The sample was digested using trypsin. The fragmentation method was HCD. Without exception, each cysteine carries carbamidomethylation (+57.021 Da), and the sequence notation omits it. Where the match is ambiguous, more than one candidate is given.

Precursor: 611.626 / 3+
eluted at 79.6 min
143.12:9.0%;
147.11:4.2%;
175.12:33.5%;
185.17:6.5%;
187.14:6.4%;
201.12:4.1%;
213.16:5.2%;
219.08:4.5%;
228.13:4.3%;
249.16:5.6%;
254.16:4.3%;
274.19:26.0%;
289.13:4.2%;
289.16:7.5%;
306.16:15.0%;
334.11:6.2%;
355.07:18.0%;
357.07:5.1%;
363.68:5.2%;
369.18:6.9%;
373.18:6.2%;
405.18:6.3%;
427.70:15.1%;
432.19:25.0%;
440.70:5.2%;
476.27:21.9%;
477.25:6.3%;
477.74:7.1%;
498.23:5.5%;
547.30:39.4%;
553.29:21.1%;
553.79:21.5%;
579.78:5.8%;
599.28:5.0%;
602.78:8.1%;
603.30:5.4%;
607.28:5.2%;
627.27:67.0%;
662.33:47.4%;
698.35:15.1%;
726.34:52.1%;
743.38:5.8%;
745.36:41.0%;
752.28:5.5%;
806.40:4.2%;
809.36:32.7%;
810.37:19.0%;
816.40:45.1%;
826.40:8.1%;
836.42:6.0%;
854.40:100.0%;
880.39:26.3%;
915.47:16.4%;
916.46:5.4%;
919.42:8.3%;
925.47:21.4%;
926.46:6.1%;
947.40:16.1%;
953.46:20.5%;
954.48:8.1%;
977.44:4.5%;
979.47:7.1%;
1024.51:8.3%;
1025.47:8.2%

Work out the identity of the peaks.
175.12 = y1; 219.08 = int(AM[+15.9949]); 228.13 = int(VQ); 254.16 = b2; 289.13 = y2-NH3; 306.16 = y2; 334.11 = int(AM[+15.9949]D); 363.68 = b6^2; 369.18 = b3; 373.18 = y7-CH4SO^2; 405.18 = y7^2; 427.70 = b7^2; 432.19 = y8-NH3^2; 440.70 = y8^2; 476.27 = y4; 477.25 = b8^2; 498.23 = b4; 547.30 = y5; 599.28 = a5; 627.27 = b5; 662.33 = y6; 726.34 = b6; 745.36 = y7-CH4SO; 809.36 = y7; 816.40 = y8-CH4SO; 826.40 = a7; 854.40 = b7; 880.39 = y8; 915.47 = y9-CH4SO; 925.47 = a8; 953.46 = b8; 979.47 = y9; 1024.51 = b9

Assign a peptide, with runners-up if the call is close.
RPDEEVQVAM[+15.9949]DAAVMR
ID confidence: 0.99
Next best: none

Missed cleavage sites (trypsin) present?
It has none.

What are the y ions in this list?
y1, y2, y4, y5, y6, y7, y8 and y9.